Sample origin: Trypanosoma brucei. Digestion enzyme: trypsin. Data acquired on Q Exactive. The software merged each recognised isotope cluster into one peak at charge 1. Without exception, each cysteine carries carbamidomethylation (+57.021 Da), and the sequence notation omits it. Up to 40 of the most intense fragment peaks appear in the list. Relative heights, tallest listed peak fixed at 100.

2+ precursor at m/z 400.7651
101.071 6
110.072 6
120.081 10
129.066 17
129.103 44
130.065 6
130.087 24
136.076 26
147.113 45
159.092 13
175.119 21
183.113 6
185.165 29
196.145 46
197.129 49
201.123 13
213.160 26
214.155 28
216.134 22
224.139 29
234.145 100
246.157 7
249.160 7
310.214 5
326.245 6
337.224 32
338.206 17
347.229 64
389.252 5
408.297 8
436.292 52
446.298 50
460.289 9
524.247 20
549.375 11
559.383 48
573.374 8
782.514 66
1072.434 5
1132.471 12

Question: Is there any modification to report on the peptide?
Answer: No, none to report.

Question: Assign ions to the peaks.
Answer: 147.113 = y1 +K; 234.145 = y2 +S; 347.229 = y3 +I; 446.298 = y4 +V; 559.383 = y5 +I; 129.103 = y1-H2O; 130.087 = y1-NH3; 216.134 = y2-H2O; 224.139 = b2-H2O; 337.224 = b3-H2O; 338.206 = b3-NH3; 436.292 = b4-H2O; 549.375 = b5-H2O; 101.071 = a1; 214.155 = a2; 183.113 = internal IS-H2O; 185.165 = internal IV-CO; 201.123 = internal IS; 213.160 = internal IV; 326.245 = internal IIV

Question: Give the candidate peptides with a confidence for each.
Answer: QIIVISK (almost certain)

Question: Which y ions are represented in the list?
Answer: y1, y2, y3, y4 and y5.